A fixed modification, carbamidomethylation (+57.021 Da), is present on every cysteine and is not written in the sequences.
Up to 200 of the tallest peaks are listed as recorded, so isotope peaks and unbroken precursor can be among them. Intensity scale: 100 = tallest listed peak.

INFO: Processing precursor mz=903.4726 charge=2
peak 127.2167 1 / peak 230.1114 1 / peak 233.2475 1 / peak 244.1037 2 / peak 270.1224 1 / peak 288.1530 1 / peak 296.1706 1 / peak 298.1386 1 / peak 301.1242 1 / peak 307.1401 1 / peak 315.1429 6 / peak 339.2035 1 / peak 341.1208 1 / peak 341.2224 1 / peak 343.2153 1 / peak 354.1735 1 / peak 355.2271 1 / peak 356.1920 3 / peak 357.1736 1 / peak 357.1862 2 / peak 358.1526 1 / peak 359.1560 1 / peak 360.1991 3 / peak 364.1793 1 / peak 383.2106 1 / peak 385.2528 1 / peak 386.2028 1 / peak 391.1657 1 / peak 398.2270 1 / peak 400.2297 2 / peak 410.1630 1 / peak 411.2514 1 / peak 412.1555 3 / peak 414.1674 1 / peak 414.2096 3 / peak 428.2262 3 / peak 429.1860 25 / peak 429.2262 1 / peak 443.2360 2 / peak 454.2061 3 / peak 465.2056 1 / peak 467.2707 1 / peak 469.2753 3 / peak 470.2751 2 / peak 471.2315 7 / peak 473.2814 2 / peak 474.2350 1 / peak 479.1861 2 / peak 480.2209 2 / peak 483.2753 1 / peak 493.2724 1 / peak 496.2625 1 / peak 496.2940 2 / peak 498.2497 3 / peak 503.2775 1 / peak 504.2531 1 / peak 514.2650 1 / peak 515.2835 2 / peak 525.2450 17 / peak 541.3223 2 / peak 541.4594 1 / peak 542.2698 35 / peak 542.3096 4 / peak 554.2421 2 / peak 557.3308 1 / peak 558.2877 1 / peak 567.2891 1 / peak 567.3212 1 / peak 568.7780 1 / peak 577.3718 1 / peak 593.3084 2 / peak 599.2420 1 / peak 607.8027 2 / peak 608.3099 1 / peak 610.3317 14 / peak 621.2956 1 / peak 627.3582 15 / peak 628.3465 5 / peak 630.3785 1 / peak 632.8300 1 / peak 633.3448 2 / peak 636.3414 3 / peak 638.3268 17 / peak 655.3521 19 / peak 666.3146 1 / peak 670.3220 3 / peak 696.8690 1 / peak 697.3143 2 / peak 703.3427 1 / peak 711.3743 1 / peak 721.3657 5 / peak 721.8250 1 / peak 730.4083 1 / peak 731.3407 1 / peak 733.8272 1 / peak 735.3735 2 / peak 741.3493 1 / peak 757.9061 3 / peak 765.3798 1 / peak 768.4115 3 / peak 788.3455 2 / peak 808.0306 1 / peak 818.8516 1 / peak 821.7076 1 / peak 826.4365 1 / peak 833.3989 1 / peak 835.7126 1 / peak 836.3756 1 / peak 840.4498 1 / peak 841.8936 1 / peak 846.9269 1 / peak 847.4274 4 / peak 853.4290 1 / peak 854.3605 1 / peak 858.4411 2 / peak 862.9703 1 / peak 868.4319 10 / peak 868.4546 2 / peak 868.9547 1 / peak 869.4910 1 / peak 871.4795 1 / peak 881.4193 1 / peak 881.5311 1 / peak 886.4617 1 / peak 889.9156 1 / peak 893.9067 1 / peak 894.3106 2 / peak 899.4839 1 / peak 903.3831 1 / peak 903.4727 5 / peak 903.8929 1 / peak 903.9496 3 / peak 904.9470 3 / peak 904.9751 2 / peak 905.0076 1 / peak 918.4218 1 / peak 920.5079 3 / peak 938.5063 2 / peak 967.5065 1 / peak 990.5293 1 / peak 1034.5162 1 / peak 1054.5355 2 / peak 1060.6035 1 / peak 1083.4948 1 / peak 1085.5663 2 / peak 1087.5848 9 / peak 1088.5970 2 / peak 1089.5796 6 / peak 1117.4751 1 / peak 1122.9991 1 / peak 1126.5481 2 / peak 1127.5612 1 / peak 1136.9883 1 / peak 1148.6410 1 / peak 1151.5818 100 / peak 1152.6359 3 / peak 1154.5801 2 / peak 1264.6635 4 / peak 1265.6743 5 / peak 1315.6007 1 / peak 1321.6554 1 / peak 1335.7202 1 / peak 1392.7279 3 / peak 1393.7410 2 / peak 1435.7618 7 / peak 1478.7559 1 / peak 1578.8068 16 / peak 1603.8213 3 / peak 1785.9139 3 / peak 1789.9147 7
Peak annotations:
| m/z | ion |
|---|---|
| 360.1991 | y3 |
| 473.2814 | y4 |
| 721.3657 | y6 |
| 868.4319 | y7 |
| 967.5065 | y8 |
| 1054.5355 | y9 |
| 1151.5818 | y10 |
| 1264.6635 | y11 |
| 632.8300 | y11²⁺ |
| 1335.7202 | y12 |
| 1392.7279 | y13 |
| 696.8690 | y13²⁺ |
| 1578.8068 | y14 |
| 846.9269 | y15²⁺ |
| 414.2096 | b3 |
| 471.2315 | b4 |
| 542.2698 | b5 |
| 655.3521 | b6 |
| 938.5063 | b9 |
| 1085.5663 | b10 |
| 703.3427 | y6-H2O |
| 990.5293 | y9-CH4SO |
| 1087.5848 | y10-CH4SO |
| 567.2891 | y10-H2O²⁺ |
| 454.2061 | b4-NH3 |
| 525.2450 | b5-NH3 |
| 638.3268 | b6-NH3 |
| 735.3735 | b7-NH3 |
| 920.5079 | b9-H2O |
| 443.2360 | a4 |
| 627.3582 | a6 |
| 903.4727 | p²⁺ |
| 315.1429 | int WGA |
| 339.2035 | int GALP |
| 358.1526 | int NWG |
| 428.2262 | int WGAL |
| 429.1860 | int NWGA |
| 429.2262 | int WGAL 13C |
| 1088.5970 | y10-CH4SO 13C |
| 1265.6743 | y11 13C |
| 1393.7410 | y13 13C |
Sequences that fit:
* INWGALPSVFTM[+15.9949]IGQR - 99%
PTMs: oxidation on M12; Theoretical neutral mass: 1804.9294 Da; Intensity explained: 61%; Backbone bonds with an ion: 12 of 15; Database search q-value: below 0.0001; From protein: Vitellogenin-like (vtg3, A0A8C1RKF4); Location: 1165-1180; Order not fixed by the main ion series: T11-M12, G14-R16

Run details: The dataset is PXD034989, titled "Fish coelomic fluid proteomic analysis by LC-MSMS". Cleavage enzyme: trypsin. Instrument used: timsTOF Pro.